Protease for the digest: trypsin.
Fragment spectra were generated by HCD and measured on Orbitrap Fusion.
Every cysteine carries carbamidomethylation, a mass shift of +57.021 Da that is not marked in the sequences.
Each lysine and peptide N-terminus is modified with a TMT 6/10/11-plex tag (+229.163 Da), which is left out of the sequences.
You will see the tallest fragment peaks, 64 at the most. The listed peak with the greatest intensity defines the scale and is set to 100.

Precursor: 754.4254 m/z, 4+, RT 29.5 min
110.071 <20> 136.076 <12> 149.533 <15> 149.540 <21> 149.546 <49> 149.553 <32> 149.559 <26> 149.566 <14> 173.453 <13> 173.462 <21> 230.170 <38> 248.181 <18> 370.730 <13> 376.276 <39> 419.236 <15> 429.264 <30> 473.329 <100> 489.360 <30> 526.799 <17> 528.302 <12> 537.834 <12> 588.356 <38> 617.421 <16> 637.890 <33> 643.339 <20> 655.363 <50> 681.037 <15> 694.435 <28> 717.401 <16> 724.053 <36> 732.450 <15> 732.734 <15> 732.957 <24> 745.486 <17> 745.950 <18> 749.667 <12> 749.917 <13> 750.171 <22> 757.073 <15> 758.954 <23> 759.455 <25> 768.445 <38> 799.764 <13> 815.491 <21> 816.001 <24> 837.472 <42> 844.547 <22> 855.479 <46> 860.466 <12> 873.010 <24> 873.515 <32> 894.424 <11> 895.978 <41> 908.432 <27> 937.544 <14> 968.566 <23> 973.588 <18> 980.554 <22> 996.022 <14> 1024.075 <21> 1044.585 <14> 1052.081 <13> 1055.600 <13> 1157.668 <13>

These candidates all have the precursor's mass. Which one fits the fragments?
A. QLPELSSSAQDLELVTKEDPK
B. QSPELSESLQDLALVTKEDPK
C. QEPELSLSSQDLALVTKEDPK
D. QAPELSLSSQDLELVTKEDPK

The answer is D, QAPELSLSSQDLELVTKEDPK. Counting the matched b and y ions gives 10 for A, 7 for B, 7 for C and 18 for D.

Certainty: 0.99
Peak assignments: [(230.170, "whole tag"), (376.276, "y1"), (429.264, "b2"), (473.329, "y2"), (537.834, "y5 2+"), (588.356, "y3"), (637.890, "y7 2+"), (655.363, "b4"), (694.435, "y8 2+"), (717.401, "y4"), (750.171, "precursor-NH3 4+"), (758.954, "y9 2+"), (759.455, "y9 2+ iso1"), (768.445, "b5"), (815.491, "y10 2+"), (837.472, "b6-H2O"), (855.479, "b6"), (873.010, "y11 2+"), (873.515, "y11 2+ iso1"), (968.566, "b7"), (980.554, "y13 2+"), (1024.075, "y14 2+"), (1055.600, "b8")]